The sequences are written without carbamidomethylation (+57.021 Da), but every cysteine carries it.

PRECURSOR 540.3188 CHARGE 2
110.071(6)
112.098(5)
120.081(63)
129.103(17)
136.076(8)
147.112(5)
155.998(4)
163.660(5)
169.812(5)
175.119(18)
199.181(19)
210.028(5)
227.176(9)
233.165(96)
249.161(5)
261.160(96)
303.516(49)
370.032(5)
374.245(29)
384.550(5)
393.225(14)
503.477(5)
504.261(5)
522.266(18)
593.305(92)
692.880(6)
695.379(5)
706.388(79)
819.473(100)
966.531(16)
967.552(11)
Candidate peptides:
* LFLIAEAFR (almost certain, 99%)
Mods: none | Formula: C53H82N12O12 | Theoretical neutral mass: 1078.6175 Da | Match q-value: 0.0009 | Protein: Carbamoyl phosphate synthase large chain (carB, A0ABT6TIZ2) | Position in protein: 432-440 | Neutral mass: 1078.623 Da | Order not fixed by the main ion series: L1-F2, A7-F8
Labelled peaks: y1 (175.119) | y3 (393.225) | y4 (522.266) | y5 (593.305) | y6 (706.388) | y7 (819.473) | b2 (261.160) | b3 (374.245) | y4-18 (504.261) | a2 (233.165) | internal LI-28 (199.181) | internal LI (227.176) | imm F (120.081)

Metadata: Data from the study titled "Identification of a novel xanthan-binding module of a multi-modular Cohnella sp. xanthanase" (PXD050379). The sample originates from Cohnella sp. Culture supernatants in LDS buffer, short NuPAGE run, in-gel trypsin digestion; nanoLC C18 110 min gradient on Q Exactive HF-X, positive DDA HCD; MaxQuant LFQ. Conditions of this sample: strain: 56 VKM B-36720; genome: JAZDQE000000000; material: culture supernatant (secretome); extract: in-gel tryptic digest. Proteolytic enzyme: trypsin. Which fragmentation method? HCD.